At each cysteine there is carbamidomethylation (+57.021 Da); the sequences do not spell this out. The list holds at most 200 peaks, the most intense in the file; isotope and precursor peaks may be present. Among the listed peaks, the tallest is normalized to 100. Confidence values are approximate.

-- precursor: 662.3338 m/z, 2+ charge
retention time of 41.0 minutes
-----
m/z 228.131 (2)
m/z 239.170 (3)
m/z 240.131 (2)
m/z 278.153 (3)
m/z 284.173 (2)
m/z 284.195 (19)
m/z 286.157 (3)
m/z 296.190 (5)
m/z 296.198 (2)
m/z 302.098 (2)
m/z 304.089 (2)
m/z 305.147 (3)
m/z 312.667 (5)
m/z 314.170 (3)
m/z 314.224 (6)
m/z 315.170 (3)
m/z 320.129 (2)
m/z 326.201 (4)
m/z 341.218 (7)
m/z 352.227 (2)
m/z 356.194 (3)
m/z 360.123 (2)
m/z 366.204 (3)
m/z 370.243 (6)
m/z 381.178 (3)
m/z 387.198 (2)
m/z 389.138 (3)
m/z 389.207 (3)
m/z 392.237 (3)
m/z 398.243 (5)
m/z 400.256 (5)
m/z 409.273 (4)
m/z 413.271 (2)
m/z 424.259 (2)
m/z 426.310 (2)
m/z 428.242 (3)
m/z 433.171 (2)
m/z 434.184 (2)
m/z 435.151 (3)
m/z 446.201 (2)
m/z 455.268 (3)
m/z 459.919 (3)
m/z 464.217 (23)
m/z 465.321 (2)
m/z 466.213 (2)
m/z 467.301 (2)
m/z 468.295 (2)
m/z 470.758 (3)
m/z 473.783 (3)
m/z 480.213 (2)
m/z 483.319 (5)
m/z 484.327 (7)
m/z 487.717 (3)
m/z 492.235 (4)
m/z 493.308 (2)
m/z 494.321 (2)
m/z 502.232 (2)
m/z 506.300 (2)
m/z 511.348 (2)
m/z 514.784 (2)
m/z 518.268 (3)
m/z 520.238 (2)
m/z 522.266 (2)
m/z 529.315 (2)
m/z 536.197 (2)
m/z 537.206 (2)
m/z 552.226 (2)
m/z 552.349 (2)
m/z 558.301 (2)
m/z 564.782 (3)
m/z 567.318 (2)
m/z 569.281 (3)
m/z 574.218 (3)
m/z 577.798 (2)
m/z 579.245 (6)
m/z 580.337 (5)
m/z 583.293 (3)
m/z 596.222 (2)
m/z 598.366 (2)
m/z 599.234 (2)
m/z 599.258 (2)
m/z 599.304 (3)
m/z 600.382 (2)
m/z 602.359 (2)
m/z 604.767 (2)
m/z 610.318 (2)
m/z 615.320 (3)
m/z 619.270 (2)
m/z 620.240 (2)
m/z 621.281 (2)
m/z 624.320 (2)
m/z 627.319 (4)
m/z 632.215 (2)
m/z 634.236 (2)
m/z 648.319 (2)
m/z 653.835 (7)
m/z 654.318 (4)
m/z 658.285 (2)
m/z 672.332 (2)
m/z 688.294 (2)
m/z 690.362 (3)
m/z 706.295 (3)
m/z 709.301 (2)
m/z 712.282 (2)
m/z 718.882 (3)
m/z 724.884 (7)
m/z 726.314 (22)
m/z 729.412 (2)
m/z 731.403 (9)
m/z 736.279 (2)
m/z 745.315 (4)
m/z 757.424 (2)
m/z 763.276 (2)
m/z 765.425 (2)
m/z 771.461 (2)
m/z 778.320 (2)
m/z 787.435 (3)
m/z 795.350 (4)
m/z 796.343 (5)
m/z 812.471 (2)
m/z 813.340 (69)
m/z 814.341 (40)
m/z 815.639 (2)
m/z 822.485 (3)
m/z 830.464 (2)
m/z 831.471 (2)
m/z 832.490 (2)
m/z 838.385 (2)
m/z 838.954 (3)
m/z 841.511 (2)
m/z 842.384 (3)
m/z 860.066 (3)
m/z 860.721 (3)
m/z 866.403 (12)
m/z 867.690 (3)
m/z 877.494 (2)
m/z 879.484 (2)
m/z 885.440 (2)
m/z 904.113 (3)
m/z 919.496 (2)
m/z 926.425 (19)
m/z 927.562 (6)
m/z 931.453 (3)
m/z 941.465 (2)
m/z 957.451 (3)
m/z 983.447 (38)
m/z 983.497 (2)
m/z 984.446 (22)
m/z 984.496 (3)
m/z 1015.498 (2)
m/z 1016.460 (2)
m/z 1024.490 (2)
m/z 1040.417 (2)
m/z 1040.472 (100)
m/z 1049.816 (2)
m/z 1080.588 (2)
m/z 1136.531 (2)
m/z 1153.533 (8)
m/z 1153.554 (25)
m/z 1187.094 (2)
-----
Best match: GLLGGLSFDGEMK
Est. probability: 0.99
Other possibilities: none
Calculated monoisotopic mass: 1322.6540 Da
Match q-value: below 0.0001
Order not fixed by the main ion series: G1-L2, G10-E11, M12-K13
Annotation: 278.153 y2, 284.195 b3, 302.098 internal DGE, 341.218 b4, 370.243 a5, 398.243 b5, 446.201 y4-H2O, 464.217 y4, 492.235 y9++, 493.308 b6-H2O, 579.245 y5, 580.337 b7-H2O, 726.314 y6, 813.340 y7, 814.341 y7 13C, 926.425 y8, 983.447 y9, 984.446 y9 13C, 1040.472 y10, 1136.531 y11-NH3, 1153.554 y11

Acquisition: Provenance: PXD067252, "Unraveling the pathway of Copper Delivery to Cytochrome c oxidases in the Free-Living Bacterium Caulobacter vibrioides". The sample material stems from Caulobacter vibrioides NA1000. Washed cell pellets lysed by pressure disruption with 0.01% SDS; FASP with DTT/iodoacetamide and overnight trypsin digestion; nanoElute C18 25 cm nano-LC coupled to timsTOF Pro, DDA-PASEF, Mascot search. Sample conditions: strain: NA1000; material: whole cells. The proteins were cleaved with trypsin. Run on timsTOF Pro.